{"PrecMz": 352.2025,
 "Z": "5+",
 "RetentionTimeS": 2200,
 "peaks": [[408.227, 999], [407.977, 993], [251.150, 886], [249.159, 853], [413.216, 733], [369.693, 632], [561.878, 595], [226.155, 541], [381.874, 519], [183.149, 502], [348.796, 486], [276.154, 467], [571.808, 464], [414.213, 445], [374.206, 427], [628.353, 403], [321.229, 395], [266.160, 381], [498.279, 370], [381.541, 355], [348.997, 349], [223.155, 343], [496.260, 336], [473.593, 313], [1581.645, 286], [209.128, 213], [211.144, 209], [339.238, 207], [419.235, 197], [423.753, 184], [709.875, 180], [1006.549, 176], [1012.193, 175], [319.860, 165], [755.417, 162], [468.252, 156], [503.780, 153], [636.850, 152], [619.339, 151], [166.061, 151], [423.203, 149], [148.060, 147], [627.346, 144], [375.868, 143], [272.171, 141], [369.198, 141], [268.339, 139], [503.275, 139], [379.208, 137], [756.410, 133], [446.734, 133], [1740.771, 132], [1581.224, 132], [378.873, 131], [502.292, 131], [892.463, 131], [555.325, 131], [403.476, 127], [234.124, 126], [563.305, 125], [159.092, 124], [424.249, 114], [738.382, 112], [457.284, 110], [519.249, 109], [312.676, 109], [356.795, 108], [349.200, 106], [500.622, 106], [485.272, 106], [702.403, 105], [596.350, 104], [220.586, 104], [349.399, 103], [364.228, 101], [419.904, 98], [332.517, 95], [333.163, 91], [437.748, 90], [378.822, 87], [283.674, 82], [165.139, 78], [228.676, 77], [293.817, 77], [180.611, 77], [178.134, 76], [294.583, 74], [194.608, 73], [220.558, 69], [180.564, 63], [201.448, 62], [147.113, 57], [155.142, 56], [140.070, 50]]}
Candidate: KPLYLHLHQTLHKE, probability 0.99
Error: -1.3 ppm; Matched intensity: 40%; Source protein: Axin interactor, dorsalization-associated protein (AIDA, Q96BJ3); Residues: 293-306; Species: Homo sapiens; Measured neutral mass: 1755.976 Da; Order not fixed by the main ion series: K1-P2, H8-Q9, T10-L11
Peak annotations:
| m/z | ion |
|---|---|
| 148.060 | y1+ |
| 209.128 | b2-NH3+ |
| 226.155 | b2+ |
| 276.154 | y2+ |
| 321.229 | b3-H2O+ |
| 339.238 | b3+ |
| 348.796 | prec-NH3^5 |
| 348.997 | prec-NH3^5 13C |
| 349.200 | prec-NH3^5 13C2 |
| 349.399 | prec-NH3^5 13C3 |
| 369.198 | y6-H2O++ |
| 369.693 | y6-NH3++ |
| 374.206 | internal PLY |
| 379.208 | internal LHQ |
| 381.541 | y9+++ |
| 413.216 | y3+ |
| 414.213 | internal YLH |
| 419.235 | y10+++ |
| 446.734 | y7++ |
| 473.593 | y11+++ |
| 485.272 | b4-NH3+ |
| 503.275 | y8++ |
| 503.780 | y8++ 13C |
| 571.808 | y9++ |
| 619.339 | y10-H2O++ |
| 627.346 | y5+ |
| 628.353 | y10++ |
| 709.875 | y11++ |
| 738.382 | y6-NH3+ |
| 892.463 | y7+ |

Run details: The sample derives from Homo sapiens. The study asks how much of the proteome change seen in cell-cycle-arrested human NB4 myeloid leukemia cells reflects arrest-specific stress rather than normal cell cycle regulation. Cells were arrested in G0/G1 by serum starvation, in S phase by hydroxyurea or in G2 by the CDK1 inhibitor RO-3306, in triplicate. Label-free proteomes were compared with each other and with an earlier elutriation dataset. Sample details: strain: NB4; material: cells; medium: RPMI-1640; method: label-free nanoLC-MS/MS, Q Exactive, Top10 HCD. The fragments were produced by HCD.